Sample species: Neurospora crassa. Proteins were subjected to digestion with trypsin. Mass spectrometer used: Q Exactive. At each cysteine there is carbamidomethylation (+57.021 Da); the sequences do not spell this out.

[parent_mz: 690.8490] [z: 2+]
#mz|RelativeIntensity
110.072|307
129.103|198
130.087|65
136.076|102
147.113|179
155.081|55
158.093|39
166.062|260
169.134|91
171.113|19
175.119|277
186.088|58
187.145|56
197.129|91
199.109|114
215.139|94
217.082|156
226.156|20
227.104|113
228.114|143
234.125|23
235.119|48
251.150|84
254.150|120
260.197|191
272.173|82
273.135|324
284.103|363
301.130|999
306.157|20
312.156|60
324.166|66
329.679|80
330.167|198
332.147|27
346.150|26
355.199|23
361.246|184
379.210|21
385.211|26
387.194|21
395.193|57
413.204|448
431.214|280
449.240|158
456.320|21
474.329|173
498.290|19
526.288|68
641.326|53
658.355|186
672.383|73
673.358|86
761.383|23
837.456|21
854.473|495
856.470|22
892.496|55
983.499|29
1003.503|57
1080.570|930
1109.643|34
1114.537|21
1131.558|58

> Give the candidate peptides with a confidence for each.
YHPEPVPSAVER, 99%

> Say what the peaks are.
110.072: Imm-H, 136.076: Imm-Y, 158.093: y1-NH3, 169.134: int. PV-CO, 171.113: int. AV, 175.119: y1, 197.129: int. PV, 199.109: int. PE-CO, 227.104: int. PE, 235.119: int. HP, 273.135: a2, 301.130: b2, 329.679: y6^2, 355.199: int. VPSA, 379.210: y7^2, 641.326: y6-NH3, 658.355: y6, 837.456: y8-NH3, 854.473: y8, 1080.570: y10

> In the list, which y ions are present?
y1, y6, y7, y8 and y10.

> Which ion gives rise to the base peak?
The peak at m/z 301.130 is b2: the first 2 residues (YH), charge 1+.

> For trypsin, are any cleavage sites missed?
None present.

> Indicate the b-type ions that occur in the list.
b2.